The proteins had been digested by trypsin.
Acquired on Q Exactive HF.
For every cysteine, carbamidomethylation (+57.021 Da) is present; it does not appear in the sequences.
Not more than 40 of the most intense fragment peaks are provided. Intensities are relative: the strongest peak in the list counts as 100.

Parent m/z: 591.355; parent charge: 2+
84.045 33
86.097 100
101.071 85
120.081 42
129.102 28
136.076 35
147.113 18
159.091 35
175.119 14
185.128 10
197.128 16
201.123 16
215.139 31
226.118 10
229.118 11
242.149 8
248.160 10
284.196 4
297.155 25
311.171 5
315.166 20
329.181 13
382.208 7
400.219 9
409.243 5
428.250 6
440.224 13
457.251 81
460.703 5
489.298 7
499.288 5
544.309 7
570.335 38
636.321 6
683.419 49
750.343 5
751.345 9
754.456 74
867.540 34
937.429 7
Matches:
#1 VSQLALLPQGR - very strong
PTMs: none
Chemical formula: C52H92N16O15
Bond coverage: 6 of 10
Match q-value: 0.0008
Neutral mass: 1180.695 Da
Residues whose order the peaks leave open: V1-Q3, P8-G10
Assignments:
* 84.045 = immonium Q-NH3
* 86.097 = immonium L/I
* 101.071 = immonium Q
* 175.119 = y1
* 185.128 = internal LA
* 226.118 = internal PQ
* 242.149 = internal QL
* 297.155 = b3-H2O
* 311.171 = internal SQL-H2O
* 315.166 = b3
* 329.181 = internal SQL
* 400.219 = internal SQLA
* 428.250 = b4
* 440.224 = y4-NH3
* 457.251 = y4
* 499.288 = b5
* 570.335 = y5
* 683.419 = y6
* 754.456 = y7
* 867.540 = y8